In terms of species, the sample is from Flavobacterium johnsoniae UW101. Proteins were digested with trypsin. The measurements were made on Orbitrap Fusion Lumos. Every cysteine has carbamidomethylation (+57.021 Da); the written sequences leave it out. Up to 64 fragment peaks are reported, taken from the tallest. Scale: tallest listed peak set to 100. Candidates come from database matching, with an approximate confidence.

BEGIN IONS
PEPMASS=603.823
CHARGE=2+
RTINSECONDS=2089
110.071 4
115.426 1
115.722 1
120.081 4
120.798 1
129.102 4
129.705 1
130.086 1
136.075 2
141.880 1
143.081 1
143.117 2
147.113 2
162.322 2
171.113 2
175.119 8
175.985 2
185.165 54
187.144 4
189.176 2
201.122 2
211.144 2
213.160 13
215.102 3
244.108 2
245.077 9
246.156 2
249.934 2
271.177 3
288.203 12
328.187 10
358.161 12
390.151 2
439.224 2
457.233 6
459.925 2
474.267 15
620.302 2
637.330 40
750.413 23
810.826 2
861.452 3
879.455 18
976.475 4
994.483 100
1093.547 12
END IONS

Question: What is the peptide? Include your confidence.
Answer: LVDELYGEIR, 99%

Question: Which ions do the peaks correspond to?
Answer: 136.075 = immonium Y; 175.119 = y1; 185.165 = a2; 213.160 = b2; 215.102 = internal-VD; 245.077 = internal-DE; 271.177 = y2-NH3; 288.203 = y2; 328.187 = b3; 358.161 = internal-DEL; 457.233 = b4; 474.267 = y4; 620.302 = y5-NH3; 637.330 = y5; 750.413 = y6; 861.452 = y7-H2O; 879.455 = y7; 976.475 = y8-H2O; 994.483 = y8; 1093.547 = y9

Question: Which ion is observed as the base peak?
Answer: At m/z 994.483: y8, corresponding to the last 8 residues (DELYGEIR), charge 1+.

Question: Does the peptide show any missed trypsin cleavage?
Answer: Count: 0.

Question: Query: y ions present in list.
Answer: y1, y2, y4, y5, y6, y7, y8 and y9.